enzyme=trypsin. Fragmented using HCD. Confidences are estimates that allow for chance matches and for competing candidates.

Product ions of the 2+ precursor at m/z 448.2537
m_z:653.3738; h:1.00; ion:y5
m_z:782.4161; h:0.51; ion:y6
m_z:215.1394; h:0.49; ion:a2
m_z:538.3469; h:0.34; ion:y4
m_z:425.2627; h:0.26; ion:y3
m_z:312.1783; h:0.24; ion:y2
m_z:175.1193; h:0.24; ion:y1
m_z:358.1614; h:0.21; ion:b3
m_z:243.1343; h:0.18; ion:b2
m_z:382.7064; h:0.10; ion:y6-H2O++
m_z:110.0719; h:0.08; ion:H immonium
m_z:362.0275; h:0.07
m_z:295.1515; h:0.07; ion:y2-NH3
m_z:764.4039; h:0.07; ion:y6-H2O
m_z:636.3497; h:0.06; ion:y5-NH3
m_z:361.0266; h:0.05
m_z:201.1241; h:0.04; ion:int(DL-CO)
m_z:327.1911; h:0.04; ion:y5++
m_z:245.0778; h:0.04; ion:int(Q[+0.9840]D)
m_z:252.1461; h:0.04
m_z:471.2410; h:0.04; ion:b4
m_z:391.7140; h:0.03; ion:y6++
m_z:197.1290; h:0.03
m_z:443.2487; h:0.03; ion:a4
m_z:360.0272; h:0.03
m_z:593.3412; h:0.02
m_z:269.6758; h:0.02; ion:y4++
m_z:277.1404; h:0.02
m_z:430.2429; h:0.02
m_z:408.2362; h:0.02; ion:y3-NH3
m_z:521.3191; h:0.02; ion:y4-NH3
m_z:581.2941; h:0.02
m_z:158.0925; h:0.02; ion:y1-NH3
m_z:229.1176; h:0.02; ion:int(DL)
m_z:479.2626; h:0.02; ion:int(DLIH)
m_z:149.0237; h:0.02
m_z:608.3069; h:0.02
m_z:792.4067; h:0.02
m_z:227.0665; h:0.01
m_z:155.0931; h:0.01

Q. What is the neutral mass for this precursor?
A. The m/z less the proton mass (1.00728), all multiplied by 2, is 894.493 Da.

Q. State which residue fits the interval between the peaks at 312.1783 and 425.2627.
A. The gap equals 113.0844 and corresponds to leucine or isoleucine (L/I), which has a residue mass of 113.0841.

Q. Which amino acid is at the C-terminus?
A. R, arginine.

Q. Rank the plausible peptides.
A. LQ[+0.9840]DLIHR
Assignment confidence: confident, 98%

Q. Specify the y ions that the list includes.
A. y1, y2, y3, y4, y5 and y6.